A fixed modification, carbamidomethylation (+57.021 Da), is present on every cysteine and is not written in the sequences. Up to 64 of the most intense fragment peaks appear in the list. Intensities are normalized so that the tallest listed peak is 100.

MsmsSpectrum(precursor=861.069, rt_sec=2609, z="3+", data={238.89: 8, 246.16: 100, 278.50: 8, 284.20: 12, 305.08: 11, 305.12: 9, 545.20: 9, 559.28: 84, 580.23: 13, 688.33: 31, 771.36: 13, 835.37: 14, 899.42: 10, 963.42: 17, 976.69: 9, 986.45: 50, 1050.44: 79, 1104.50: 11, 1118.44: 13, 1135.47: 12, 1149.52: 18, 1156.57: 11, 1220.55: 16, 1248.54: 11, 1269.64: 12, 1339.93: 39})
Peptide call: STYNNPDGTQGLLAVSQM(ox)EPTDAR (good)
Elemental formula: C106H169N31O42S | Share of listed intensity explained: 81% | Cleavages seen: 11 of 23 | Protein match: Aminopeptidase (SMACR_00380, A0A8S8ZP02) | Position in protein: 225-248 | Organism: Sordaria macrospora | Order not fixed by the main ion series: S1-N5, P6-G11, P20-D22, A23-R24
Ions assigned: 246.16 (y2), 284.20 (GLL internal), 559.28 (y5), 580.23 (b5), 688.33 (y6), 771.36 (y7-CH4SO), 835.37 (y7), 899.42 (y8-CH4SO), 963.42 (y8), 986.45 (y9-CH4SO), 1050.44 (y9), 1118.44 (b11-NH3), 1135.47 (b11), 1149.52 (y10), 1220.55 (y11), 1248.54 (b12), 1269.64 (y12-CH4SO)

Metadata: The sample was taken from Sordaria macrospora. Sample conditions: genotype: wild type; medium: SWG medium. Proteins were proteolysed with trypsin. MS/MS on Q Exactive HF, fragmentation by HCD.